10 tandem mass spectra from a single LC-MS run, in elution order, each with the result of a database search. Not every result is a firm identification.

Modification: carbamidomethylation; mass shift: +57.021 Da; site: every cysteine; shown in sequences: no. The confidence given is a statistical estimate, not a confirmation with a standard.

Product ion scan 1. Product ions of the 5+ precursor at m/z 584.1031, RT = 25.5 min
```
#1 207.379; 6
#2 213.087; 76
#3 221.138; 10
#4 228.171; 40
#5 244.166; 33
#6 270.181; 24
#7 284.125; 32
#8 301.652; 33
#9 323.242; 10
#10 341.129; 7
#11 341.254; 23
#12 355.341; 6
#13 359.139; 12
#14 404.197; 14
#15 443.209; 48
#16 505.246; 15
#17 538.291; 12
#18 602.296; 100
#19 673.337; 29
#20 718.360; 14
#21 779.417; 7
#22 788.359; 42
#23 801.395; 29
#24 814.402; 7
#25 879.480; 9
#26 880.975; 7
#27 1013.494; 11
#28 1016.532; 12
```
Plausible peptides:
1. VKLPPKSQPPEKTEESPSAPDAPTCPK via the M+1 peak [fairly high]
Formula: C127H207N33O43S
Share of listed intensity explained: 78%
Taxon: Homo sapiens
Ions assigned: int. PD = 213.087; b2+ = 228.171; y2+ = 244.166; int. APD = 284.125; y5++ = 301.652; b3-H2O+ = 323.242; int. PTC-H2O = 341.129; b3+ = 341.254; int. PTC = 359.139; y3+ = 404.197; y8++ = 443.209; y4+ = 505.246; y5+ = 602.296; y6+ = 673.337; y7+ = 788.359; b16-H2O++ = 879.480

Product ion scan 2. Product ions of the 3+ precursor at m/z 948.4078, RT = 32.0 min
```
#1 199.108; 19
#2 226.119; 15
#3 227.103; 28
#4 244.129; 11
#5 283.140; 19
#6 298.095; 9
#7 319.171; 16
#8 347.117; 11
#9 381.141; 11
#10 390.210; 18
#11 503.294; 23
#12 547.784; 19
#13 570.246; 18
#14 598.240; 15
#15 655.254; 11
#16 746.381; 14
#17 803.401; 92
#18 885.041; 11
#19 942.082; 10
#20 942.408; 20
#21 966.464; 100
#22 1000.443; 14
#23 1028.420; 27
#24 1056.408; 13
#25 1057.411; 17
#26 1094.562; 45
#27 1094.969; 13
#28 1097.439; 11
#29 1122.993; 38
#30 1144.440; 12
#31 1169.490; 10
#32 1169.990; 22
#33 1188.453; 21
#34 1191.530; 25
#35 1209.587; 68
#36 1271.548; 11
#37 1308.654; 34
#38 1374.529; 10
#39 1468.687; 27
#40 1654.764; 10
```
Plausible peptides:
1. ATQCHGSTGQCWCVDKYGNELAGSR via the M+1 peak [fairly high]
Formula: C115H176N38O41S3
Share of listed intensity explained: 79%
Taxon: Homo sapiens
Ions assigned: int. DK = 244.129; b3-H2O+ = 283.140; int. CH = 298.095; y3+ = 319.171; int. CW = 347.117; y4+ = 390.210; y5+ = 503.294; y10++ = 547.784; a5+ = 570.246; b5+ = 598.240; y7+ = 746.381; y8+ = 803.401; prec-NH3+++ = 942.408; y9+ = 966.464; y17++ = 1000.443; b10+ = 1028.420; y10+ = 1094.562; b19-NH3++ = 1097.439; y20++ = 1122.993; b11+ = 1188.453; y21++ = 1191.530; y11+ = 1209.587; y22++ = 1271.548; y12+ = 1308.654; b12+ = 1374.529; y13+ = 1468.687; y14+ = 1654.764

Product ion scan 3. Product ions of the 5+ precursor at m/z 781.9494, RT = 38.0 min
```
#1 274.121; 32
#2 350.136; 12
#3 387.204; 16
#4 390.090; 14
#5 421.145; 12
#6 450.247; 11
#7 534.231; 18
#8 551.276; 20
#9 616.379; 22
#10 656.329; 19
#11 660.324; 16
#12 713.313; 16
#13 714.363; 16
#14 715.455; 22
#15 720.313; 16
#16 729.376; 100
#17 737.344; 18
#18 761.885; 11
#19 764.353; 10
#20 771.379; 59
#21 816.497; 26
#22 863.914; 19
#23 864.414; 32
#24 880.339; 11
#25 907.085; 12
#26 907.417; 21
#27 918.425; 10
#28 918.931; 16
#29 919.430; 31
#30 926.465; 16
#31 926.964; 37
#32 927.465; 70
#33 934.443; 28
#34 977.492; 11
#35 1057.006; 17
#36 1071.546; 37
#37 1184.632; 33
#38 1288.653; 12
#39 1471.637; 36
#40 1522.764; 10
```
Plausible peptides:
1. QDGHLWCSTTSN(deam)YEQDQKYSFCTDHTVLVQTR [very low]
2. QDGHLWCSTTSNYEQDQ(deam)KYSFCTDHTVLVQTR [very low]
3. QDGHLWCSTTSNYEQ(deam)DQKYSFCTDHTVLVQTR [very low]
4. QDGHLWCSTTSNYEQDQKYSFCTDHTVLVQTR via the M+1 peak [very low]
Ions assigned (top candidate): y3-NH3+ = 387.204; b4-NH3+ = 421.145; b5-NH3+ = 534.231; y5+ = 616.379; y11-H2O++ = 656.329; y6+ = 715.455; b6-NH3+ = 720.313; b6+ = 737.344; y7+ = 816.497; y14++ = 863.914; y14++ 13C = 864.414; b7-NH3+ = 880.339; y22+++ = 907.417

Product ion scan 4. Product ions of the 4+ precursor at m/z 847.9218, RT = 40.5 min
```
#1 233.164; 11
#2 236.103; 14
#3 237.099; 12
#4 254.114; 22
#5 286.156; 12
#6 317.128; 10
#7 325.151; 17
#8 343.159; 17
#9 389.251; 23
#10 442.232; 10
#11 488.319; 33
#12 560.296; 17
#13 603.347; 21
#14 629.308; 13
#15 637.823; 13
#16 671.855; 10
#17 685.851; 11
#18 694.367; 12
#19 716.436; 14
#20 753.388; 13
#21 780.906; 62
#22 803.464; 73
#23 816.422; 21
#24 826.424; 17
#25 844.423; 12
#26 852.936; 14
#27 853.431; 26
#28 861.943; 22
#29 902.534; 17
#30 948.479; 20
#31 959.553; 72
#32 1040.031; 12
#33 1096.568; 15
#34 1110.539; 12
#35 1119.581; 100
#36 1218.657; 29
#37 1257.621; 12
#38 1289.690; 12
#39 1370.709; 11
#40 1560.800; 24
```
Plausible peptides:
1. (ac)-M(ox)FKGPEKDIEFIYTAPSSAVCGVSLDVGGKK [fairly high]
Formula: C151H238N36O48S2
Precursor mass error: -4.4 ppm
Share of listed intensity explained: 65%
Taxon: Homo sapiens
Ions assigned: int. VCG = 317.128; int. APSS = 343.159; y4+ = 389.251; int. PSSAV = 442.232; y5+ = 488.319; y11++ = 560.296; y6+ = 603.347; y7+ = 716.436; y16++ = 780.906; y8+ = 803.464; y17++ = 816.422; y9+ = 902.534; y19++ = 948.479; y10+ = 959.553; y11+ = 1119.581; y12+ = 1218.657; y13+ = 1289.690; y16+ = 1560.800

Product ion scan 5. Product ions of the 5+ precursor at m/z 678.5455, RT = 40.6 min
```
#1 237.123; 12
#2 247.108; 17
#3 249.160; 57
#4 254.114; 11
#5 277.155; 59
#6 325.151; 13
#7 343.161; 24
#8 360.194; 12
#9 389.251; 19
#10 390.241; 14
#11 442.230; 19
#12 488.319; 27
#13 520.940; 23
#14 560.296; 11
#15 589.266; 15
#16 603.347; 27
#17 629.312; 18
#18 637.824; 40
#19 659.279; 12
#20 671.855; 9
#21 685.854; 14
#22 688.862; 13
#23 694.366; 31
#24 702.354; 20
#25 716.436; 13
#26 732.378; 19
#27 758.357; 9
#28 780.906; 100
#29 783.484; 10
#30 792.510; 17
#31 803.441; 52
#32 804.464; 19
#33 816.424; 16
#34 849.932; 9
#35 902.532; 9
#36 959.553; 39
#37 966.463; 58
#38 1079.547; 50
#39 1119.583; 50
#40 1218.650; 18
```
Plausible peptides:
1. (ac)-M(ox)FKGPEKDIEFIYTAPSSAVCGVSLDVGGKK [fairly high]
Formula: C151H238N36O48S2
Precursor mass error: +5.3 ppm
Share of listed intensity explained: 42%
Taxon: Homo sapiens
Ions assigned: int. APSS = 343.161; y4+ = 389.251; int. PSSAV = 442.230; y5+ = 488.319; y16+++ = 520.940; y11++ = 560.296; y6+ = 603.347; y14++ = 688.862; y7+ = 716.436; y15++ = 732.378; y16++ = 780.906; y17++ = 816.424; y9+ = 902.532; y10+ = 959.553; y11+ = 1119.583; y12+ = 1218.650

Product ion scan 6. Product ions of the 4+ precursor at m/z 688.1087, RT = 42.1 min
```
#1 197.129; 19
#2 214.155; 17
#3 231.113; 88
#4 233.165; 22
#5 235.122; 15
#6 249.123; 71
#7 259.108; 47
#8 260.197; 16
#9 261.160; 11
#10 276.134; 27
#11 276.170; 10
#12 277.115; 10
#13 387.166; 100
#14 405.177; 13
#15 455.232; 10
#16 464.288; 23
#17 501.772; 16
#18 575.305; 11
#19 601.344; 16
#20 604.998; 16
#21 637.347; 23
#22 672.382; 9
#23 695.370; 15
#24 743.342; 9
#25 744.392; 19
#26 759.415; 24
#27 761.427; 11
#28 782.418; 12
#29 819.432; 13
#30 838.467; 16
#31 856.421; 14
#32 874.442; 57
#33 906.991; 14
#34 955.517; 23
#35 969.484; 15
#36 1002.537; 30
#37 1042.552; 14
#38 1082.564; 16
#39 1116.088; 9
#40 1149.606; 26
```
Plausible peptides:
1. EFQLFSSPHGKDLLFKDSAHGFLK via the M+1 peak [fairly high]
Formula: C129H190N32O35
Share of listed intensity explained: 74%
Taxon: Homo sapiens
Ions assigned: int. LF-CO = 233.165; a2+ = 249.123; b2-H2O+ = 259.108; y2+ = 260.197; int. LF = 261.160; int. FQ = 276.134; int. FK = 276.170; b2+ = 277.115; b3-H2O+ = 387.166; b3+ = 405.177; y4+ = 464.288; y9++ = 501.772; y10++ = 575.305; y5+ = 601.344; y16+++ = 604.998; y17+++ = 637.347; y6+ = 672.382; y19+++ = 695.370; y20+++ = 744.392; y7+ = 759.415; y15++ = 838.467; y8+ = 874.442; y16++ = 906.991; y17++ = 955.517; y9+ = 1002.537; y19++ = 1042.552; y20++ = 1116.088; y10+ = 1149.606

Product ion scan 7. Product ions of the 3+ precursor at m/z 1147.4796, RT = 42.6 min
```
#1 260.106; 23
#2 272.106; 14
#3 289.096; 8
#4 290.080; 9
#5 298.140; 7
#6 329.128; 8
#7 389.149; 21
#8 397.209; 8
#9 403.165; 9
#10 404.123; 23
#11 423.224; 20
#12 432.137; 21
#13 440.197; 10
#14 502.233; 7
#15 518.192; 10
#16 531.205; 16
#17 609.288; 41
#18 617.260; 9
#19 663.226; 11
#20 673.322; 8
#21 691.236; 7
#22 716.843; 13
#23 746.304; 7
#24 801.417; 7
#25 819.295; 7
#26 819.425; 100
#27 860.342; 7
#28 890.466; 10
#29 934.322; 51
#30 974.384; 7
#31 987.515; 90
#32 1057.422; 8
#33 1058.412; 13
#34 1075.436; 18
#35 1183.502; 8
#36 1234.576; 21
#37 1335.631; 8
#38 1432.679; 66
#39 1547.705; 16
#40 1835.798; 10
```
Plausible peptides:
1. (carb)-VCELDENNTPMCVCQDPTSCPAPIGEFEK [fairly high]
Formula: C140H218N38O53S5
Precursor mass error: +1.0 ppm
Share of listed intensity explained: 67%
Taxon: Homo sapiens
Ions assigned: int. CV = 260.106; int. CQ = 289.096; int. CE = 290.080; int. CPA = 329.128; int. PIGE = 397.209; int. CEL = 403.165; int. CQD = 404.123; y3+ = 423.224; int. CELD = 518.192; y5+ = 609.288; int. PIGEFE = 673.322; y13++ = 716.843; y7-H2O+ = 801.417; y7+ = 819.425; y8+ = 890.466; y9+ = 987.515; y11+ = 1234.576; y12+ = 1335.631; y13+ = 1432.679; y14+ = 1547.705; y16+ = 1835.798

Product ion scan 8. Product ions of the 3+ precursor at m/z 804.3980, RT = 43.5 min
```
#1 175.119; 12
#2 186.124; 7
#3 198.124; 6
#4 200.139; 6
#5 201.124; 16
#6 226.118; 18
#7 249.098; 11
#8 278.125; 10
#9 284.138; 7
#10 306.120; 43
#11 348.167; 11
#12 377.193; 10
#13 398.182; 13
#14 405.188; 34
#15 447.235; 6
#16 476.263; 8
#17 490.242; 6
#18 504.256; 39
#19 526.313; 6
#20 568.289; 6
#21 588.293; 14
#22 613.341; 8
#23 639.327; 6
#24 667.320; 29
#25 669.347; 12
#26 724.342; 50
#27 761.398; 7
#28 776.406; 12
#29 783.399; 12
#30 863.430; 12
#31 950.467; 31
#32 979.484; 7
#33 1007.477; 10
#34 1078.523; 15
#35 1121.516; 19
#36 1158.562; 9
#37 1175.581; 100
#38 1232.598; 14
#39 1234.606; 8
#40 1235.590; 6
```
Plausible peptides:
1. (ac)-QHVVYGPWNLPQSSYSHLTR [fairly high]
Formula: C110H159N31O31
Precursor mass error: -4.0 ppm
Share of listed intensity explained: 36%
Taxon: Homo sapiens
Ions assigned: y1+ = 175.119; y3-H2O++ = 186.124; int. PWN = 398.182; y4+ = 526.313; y10++ = 588.293; y5+ = 613.341; y6+ = 776.406; y7+ = 863.430; y8+ = 950.467; y9+ = 1078.523; y10-NH3+ = 1158.562; y10+ = 1175.581

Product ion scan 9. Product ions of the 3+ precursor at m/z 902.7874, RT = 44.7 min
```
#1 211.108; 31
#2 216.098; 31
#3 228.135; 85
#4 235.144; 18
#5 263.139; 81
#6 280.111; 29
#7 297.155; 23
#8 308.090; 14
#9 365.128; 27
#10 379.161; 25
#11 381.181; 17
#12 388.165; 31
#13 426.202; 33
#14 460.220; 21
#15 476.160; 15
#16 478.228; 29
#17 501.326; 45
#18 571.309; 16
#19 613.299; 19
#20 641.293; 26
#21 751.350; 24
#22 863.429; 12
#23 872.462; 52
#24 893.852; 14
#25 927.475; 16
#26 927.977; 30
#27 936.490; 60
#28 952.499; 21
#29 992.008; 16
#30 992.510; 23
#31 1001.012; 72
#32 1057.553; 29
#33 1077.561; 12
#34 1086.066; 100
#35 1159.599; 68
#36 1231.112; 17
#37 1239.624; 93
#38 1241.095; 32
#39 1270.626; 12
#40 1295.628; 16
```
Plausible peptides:
1. VQCFGLEQGGLFVEATPQQDIGRR via the M+1 peak [fairly high]
Formula: C117H185N35O37S
Share of listed intensity explained: 62%
Taxon: Homo sapiens
Ions assigned: b2-NH3+ = 211.108; b2+ = 228.135; int. CFG = 365.128; b3+ = 388.165; y4+ = 501.326; y10++ = 571.309; y7+ = 872.462; y17-NH3++ = 927.977; y17++ = 936.490; y8-NH3+ = 952.499; y18-H2O++ = 992.008; y18-H2O++ 13C = 992.510; y18++ = 1001.012; y19++ = 1057.553; y20-NH3++ = 1077.561; y20++ = 1086.066; y21++ = 1159.599; y22-NH3++ = 1231.112; y22++ = 1239.624

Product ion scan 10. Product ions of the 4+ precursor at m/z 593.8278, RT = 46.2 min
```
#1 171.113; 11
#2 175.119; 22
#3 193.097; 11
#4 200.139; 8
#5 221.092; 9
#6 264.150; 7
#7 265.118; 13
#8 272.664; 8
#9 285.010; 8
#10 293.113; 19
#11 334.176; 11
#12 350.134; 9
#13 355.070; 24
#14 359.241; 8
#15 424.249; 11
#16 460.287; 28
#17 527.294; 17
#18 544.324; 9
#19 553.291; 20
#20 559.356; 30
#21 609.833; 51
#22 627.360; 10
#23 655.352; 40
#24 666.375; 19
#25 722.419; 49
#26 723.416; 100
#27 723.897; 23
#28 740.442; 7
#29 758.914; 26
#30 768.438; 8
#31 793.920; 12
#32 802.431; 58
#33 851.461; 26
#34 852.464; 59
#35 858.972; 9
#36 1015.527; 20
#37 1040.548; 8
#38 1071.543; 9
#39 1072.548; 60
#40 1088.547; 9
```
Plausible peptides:
1. IREQQLSANIIEELRQFQR via the M+1 peak [fairly high]
Formula: C102H171N33O32
Share of listed intensity explained: 38%
Taxon: Homo sapiens
Ions assigned: y1+ = 175.119; b4++ = 264.150; y6++ = 424.249; b4+ = 527.294; y8++ = 553.291; y9++ = 609.833; a5+ = 627.360; b5+ = 655.352; y10++ = 666.375; a6+ = 740.442; y12++ = 758.914; b6+ = 768.438; y13-NH3++ = 793.920; y13++ = 802.431; y14++ = 858.972; b9+ = 1040.548; y8-NH3+ = 1088.547

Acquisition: Sample species: Homo sapiens. Recorded for this sample: strain: primary adipose-derived stem cells; medium: StemPro E8 serum- and albumin-free medium; time: 24 h preconditioning; method: nanoUPLC C18 reversed phase, Q Exactive Plus, positive mode, label-free. Protease for the digest: trypsin. Frag. method: HCD.